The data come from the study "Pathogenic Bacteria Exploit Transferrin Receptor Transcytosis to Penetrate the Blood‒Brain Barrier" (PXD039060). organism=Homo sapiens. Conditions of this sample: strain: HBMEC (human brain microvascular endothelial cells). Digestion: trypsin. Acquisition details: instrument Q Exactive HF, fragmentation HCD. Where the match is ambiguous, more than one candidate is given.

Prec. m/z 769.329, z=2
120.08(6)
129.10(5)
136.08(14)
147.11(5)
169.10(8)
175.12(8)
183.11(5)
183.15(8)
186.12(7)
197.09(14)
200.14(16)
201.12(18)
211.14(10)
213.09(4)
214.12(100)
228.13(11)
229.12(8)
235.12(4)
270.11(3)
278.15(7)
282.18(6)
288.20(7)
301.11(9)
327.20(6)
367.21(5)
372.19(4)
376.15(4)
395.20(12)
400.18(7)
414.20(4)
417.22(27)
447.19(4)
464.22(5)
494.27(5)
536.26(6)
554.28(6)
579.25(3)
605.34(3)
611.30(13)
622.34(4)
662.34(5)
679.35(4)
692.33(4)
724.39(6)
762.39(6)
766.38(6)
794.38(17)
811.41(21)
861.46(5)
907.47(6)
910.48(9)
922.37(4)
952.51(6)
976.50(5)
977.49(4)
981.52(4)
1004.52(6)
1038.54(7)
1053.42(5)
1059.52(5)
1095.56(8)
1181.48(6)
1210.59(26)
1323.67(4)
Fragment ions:
y1+ 147.11
y2+ 278.15
y4+ 464.22
y5+ 579.25
y6+ 692.33
y8+ 922.37
y9+ 1053.42
y11+ 1181.48
b2+ 229.12
b4+ 414.20
y1-H2O+ 129.10
y3-NH3+ 376.15
y4-NH3+ 447.19
a2+ 201.12
Rank 1: DLQGAMDDLDADMK
Probability: 0.90
Other possibilities: none found
Molecular formula: C61H100N16O26S2; Monoisotopic mass: 1536.6436 Da; Intensity explained: 14%; Bond coverage: 10 of 13; Taxon: Homo sapiens; Measured neutral mass: 1536.643 Da